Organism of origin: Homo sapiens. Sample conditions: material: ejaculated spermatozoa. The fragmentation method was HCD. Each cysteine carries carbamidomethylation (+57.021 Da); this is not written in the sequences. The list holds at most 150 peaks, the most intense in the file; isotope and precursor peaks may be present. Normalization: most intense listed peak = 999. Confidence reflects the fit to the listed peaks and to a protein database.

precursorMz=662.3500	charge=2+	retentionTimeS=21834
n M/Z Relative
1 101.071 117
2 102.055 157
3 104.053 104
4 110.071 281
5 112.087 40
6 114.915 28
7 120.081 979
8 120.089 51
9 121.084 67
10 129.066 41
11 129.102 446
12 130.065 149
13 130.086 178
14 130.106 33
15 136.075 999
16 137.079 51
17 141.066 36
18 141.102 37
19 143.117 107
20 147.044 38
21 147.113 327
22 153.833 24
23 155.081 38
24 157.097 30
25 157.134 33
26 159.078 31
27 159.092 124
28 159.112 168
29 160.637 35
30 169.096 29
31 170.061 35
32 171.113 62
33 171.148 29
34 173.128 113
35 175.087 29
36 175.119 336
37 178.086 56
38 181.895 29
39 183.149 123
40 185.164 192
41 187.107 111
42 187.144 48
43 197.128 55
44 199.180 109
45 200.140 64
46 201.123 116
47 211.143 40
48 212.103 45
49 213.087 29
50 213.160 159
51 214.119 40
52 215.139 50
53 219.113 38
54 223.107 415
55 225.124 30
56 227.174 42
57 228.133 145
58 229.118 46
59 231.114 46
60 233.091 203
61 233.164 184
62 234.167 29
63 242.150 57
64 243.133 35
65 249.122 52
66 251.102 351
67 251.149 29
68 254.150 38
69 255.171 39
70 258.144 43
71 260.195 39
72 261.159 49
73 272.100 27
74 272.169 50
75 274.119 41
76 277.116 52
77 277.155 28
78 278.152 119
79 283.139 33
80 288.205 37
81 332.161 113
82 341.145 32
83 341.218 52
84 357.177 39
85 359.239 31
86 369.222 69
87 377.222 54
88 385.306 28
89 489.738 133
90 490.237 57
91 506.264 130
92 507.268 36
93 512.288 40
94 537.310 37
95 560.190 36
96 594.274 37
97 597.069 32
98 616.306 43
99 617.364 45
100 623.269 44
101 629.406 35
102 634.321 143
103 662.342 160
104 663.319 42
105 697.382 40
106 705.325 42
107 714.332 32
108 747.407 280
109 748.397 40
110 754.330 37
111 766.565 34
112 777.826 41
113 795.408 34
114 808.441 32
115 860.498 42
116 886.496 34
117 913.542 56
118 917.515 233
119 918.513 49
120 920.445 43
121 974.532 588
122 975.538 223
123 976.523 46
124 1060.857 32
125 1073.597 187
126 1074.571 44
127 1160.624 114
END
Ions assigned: 147.113 (y1 +K); 278.152 (y2 +M); 377.222 (y3 +V); 506.264 (y4 +E); 634.321 (y5 +Q); 747.407 (y6 +L); 860.498 (y7 +L); 917.515 (y8 +G); 974.532 (y9 +G); 1073.597 (y10 +V); 537.310 (y10²⁺); 1160.624 (y11 +S); 251.102 (b2 +YS); 129.102 (y1-H2O); 130.086 (y1-NH3); 616.306 (y5-H2O); 233.091 (b2-H2O); 332.161 (b3-H2O); 223.107 (a2); 143.117 (int(GL-CO)); 157.097 (int(VG)); 159.112 (int(SV-CO)); 169.096 (int(SV-H2O)); 171.113 (int(GL)); 187.107 (int(SV)); 199.180 (int(LL-CO)); 201.123 (int(EV-CO)); 214.119 (int(VGG)); 227.174 (int(LL)); 228.133 (int(GGL)); 229.118 (int(EV)); 231.114 (int(VM)); 242.150 (int(LQ)); 341.218 (int(GGLL)); 357.177 (int(QEV)); 101.071 (imm(Q)); 102.055 (imm(E)); 104.053 (imm(M)); 136.075 (imm(Y)); 130.106 (y1-H2O+i); 137.079 (imm(Y)+i); 507.268 (y4+i); 918.513 (y8+i); 975.538 (y9+i)
Best match: YSVGGLLQEVMK
P(correct): 99%
Elemental formula: C59H98N14O18S
Intensity explained: 55%
Bonds covered: 11 of 11
Taxon: Homo sapiens
Measured neutral mass: 1322.685 Da